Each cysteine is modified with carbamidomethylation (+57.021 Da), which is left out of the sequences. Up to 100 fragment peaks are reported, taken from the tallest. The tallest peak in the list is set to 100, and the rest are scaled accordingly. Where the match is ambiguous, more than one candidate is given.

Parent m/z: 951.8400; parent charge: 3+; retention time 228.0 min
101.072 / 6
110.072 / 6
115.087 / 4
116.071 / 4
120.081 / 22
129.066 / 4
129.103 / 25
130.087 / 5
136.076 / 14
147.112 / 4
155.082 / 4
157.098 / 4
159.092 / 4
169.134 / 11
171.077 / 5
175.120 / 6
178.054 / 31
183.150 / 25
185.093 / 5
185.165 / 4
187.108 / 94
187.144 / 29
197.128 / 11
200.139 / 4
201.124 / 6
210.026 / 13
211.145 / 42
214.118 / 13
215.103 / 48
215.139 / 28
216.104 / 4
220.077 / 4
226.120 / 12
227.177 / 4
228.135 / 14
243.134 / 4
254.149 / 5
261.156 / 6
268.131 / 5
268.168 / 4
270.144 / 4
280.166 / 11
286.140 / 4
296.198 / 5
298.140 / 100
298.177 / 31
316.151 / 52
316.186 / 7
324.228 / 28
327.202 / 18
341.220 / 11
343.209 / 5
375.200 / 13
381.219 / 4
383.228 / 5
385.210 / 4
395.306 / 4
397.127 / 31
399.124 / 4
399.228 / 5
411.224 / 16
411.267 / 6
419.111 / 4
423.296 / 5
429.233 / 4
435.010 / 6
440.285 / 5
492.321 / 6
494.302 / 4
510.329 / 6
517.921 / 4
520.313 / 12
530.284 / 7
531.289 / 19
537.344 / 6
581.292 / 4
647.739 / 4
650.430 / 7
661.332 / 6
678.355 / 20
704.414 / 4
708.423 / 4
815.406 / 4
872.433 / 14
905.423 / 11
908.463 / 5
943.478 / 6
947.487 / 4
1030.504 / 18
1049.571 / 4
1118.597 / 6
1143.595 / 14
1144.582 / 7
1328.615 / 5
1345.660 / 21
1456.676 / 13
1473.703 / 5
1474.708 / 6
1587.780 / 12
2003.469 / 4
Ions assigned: 147.112 = y1, 261.156 = y2, 375.200 = y3, 531.289 = y5, 678.355 = y6, 815.406 = y7, 872.433 = y8, 943.478 = y9, 1030.504 = y10, 1143.595 = y11, 1345.660 = y13, 1474.708 = y14, 1587.780 = y15, 215.103 = b2, 316.151 = b3, 429.233 = b4, 530.284 = b5, 129.103 = y1-H2O, 130.087 = y1-NH3, 661.332 = y6-NH3, 1328.615 = y13-NH3, 1456.676 = y14-H2O, 298.140 = b3-H2O, 411.224 = b4-H2O, 187.108 = a2, 101.072 = internal AG-CO, 129.066 = internal AG, 157.098 = internal GV, 183.150 = internal PL-CO, 185.093 = internal SP, 187.144 = internal TL-CO, 197.128 = internal TL-H2O, 200.139 = internal NL-CO, 201.124 = internal VT, 211.145 = internal PL, 214.118 = internal VN, 215.139 = internal TL, 227.177 = internal LL, 228.135 = internal NL, 243.134 = internal LQ(deam), 268.131 = internal TSP-H2O, 280.166 = internal SPL-H2O, 286.140 = internal TSP, 298.177 = internal SPL, 316.186 = internal TLT, 324.228 = internal PLL, 327.202 = internal LVN, 341.220 = internal NLL, 399.228 = internal LTSP, 423.296 = internal PLLV, 440.285 = internal LLVN, 537.344 = internal PLLVN, 650.430 = internal PLLVNL, 110.072 = imm H, 120.081 = imm F
Peptide matches: {"DVTLTSPLLVNLLQ(deam)SDISAGHFGVNNK": 0.65, "DVTLTSPLLVNLLQSDISAGHFGVNNK at M+1": 0.20, "DVTLTSPLLVN(deam)LLQSDISAGHFGVNNK": 0.10}
Protein match: Nuclear receptor coactivator 6 (NCOA6, Q14686); Residues: 879-905; Organism: Homo sapiens

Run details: Biological source: Homo sapiens. Protease: trypsin. Peptides were fragmented with HCD.